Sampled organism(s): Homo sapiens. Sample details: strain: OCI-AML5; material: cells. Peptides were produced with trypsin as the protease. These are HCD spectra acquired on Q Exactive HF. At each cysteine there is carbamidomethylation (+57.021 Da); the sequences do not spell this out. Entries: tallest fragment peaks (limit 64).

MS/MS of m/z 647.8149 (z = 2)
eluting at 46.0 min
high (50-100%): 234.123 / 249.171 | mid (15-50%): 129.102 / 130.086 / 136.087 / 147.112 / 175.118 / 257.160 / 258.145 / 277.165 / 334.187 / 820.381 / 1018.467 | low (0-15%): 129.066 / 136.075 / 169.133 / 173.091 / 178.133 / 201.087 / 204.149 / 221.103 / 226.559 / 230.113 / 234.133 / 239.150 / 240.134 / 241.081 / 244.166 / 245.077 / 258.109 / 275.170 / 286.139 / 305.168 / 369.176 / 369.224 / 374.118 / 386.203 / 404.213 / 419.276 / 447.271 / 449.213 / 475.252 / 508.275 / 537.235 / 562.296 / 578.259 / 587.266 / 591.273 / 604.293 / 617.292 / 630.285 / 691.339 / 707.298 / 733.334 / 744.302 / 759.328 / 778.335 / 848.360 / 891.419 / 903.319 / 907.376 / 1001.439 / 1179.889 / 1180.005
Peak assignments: 129.102 y1-H2O, 130.086 y1-NH3, 147.112 y1, 173.091 internal EA-CO, 201.087 internal EA, 230.113 internal EQ-CO, 245.077 internal DE, 249.171 a2, 257.160 y2-H2O, 258.109 internal EQ, 258.145 y2-NH3, 275.170 y2, 277.165 b2, 286.139 internal GLD, 334.187 b3, 374.118 internal DEE, 386.203 y3-H2O, 404.213 y3, 419.276 a4, 447.271 b4, 475.252 y4, 562.296 b5, 587.266 y5-NH3, 604.293 y5, 691.339 b6, 733.334 y6, 820.381 b7, 848.360 y7, 891.419 b8, 1001.439 y9-NH3, 1018.467 y9
Interpretation: [Delta:H(2)C(2)]-LHGLDEEAEQK - 90%
Modifications: an acetaldehyde adduct on the N-terminus
Calculated monoisotopic mass: 1293.6201 Da
Error: -3.7 ppm
Matched intensity: 63%
Bonds covered: 9 of 10
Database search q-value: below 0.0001
Protein: DNA replication licensing factor MCM4 (MCM4, P33991)
Residues: 429-439
Measured neutral mass: 1293.615 Da
Residues the ladder does not order: L1-H2